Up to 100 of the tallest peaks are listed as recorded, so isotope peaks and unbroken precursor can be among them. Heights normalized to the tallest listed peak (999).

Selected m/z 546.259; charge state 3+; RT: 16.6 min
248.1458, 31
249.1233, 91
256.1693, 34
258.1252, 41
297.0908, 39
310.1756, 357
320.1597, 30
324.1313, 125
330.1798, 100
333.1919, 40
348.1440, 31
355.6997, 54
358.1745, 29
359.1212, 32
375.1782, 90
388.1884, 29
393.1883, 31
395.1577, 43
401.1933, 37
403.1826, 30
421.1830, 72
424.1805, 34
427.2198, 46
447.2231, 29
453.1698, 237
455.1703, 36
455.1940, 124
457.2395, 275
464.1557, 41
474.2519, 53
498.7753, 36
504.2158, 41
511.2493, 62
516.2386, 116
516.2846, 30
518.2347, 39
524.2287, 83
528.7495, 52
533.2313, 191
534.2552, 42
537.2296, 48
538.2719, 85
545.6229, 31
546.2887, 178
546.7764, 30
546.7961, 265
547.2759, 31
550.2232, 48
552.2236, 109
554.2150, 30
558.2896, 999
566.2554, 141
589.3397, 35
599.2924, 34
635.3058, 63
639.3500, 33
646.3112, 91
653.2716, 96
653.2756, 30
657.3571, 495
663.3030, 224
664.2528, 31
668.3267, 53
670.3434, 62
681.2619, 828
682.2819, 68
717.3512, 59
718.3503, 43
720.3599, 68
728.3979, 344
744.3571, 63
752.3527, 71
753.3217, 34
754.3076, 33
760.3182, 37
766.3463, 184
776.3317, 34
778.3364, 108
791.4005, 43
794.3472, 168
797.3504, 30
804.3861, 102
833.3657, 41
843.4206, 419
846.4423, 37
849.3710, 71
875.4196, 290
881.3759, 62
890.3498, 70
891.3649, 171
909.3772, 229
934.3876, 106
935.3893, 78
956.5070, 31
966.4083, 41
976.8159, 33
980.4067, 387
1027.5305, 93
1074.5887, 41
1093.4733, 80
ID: MPHGEELDAVTFYK (confidence 99%)
Elemental formula: C74H109N17O23S
Monoisotopic mass: 1635.7603 Da
Intensity explained: 58%
Bonds covered: 8 of 13
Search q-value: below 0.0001
Observed mass: 1635.755 Da
Order not fixed by the main ion series: M1-E5, Y13-K14
Assignments:
y4: 558.2896
b6: 681.2619
y5: 657.3571
y7: 843.4206
b9: 980.4067
y2: 310.1756
y6: 728.3979
y3: 457.2395
HGEE internal: 453.1698
b8: 909.3772
PHGEEL internal: 663.3030
b8-H2O: 891.3649
b7: 794.3472
HGE internal: 324.1313
b8++: 455.1940
b5: 552.2236
a6: 653.2716
TF internal: 249.1233
a5: 524.2287
PHGE internal: 421.1830
y13-H2O++: 744.3571
VTFY internal: 511.2493
a8: 881.3759
y6-H2O++: 355.6997
PHGEE internal: 550.2232
b7-H2O: 776.3317
y10-NH3++: 599.2924
y5-H2O: 639.3500
b3-H2O: 348.1440
y8: 956.5070

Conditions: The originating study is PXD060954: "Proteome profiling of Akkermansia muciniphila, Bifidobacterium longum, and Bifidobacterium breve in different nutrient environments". The sample under study is from Akkermansia muciniphila ATCC BAA-835. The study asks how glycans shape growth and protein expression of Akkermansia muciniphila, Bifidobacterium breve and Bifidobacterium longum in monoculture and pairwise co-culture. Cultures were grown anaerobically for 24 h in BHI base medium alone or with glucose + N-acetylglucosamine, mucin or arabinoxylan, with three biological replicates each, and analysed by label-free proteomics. Sample conditions: strain: ATCC BAA-835; treatment: monoculture; medium: BHI base medium; material: cell pellet; time: 24 h. The peptides come from proteins digested with trypsin. The peptides were measured on timsTOF Pro.